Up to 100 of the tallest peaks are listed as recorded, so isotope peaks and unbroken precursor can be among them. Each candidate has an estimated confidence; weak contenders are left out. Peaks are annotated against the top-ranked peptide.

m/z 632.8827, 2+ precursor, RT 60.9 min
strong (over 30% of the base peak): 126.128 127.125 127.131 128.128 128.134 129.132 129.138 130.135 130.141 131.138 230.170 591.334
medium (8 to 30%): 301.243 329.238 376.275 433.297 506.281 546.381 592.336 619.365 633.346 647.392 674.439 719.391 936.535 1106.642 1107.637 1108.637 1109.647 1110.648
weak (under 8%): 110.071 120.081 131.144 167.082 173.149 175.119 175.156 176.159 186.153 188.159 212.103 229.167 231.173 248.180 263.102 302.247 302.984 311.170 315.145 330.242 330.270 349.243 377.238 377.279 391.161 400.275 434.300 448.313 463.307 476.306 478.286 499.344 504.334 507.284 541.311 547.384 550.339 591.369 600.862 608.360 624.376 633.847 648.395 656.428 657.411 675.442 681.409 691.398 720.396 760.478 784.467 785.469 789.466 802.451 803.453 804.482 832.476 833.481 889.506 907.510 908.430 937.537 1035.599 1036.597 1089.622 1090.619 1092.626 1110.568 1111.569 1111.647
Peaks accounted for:
reporter: 128.134
tag ion: 230.170
reporter: 130.135
reporter: 130.141
reporter: 128.128
reporter: 129.132
reporter: 126.128
reporter: 129.138
reporter: 127.125
reporter: 127.131
reporter: 131.138
b_3: 591.334
y_2: 433.297
b_1: 329.238
a_1: 301.243
y_4: 674.439
y_1: 376.275
b_4: 719.391
y_6: 936.535
y_3: 546.381
b_3 iso1: 592.336
b_2: 476.306
b_5: 832.476
y_4-NH3: 657.411
y_5: 789.466
y_6 iso1: 937.537
tag ion iso1: 231.173
b_4 iso1: 720.396
imm. F: 120.081
a_4: 691.398
y_4 iso1: 675.442
y_2 iso1: 434.300
a_2: 448.313
b_5 iso1: 833.481
a_5: 804.482
b_1 iso1: 330.242
a_1 iso1: 302.247
internal FDQ: 391.161
prec-NH3++: 624.376
y_3 iso1: 547.384
y_1 iso1: 377.279
reporter: 131.144
y_4-H2O: 656.428
Rank 1: (+229.16)-VFDQIGK(+229.16) (prob. 0.99)
Mods: a TMT 6/10/11-plex tag on the N-terminus and a TMT 6/10/11-plex tag on K7; Calculated monoisotopic mass: 1263.7593 Da; Intensity explained: 77%; Taxon: Equus caballus; Precursor neutral mass: 1263.751 Da

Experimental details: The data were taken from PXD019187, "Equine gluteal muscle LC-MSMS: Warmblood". The sample comes from Equus caballus. Recorded for this sample: strain: Warmblood; material: gluteus medius muscle; mixed groups: myofibrillar myopathy and control horses in one TMT10 set; extract: RIPA buffer protein extract, tryptic peptides. Protein digestion was performed with trypsin. Spectra were acquired on Q Exactive HF.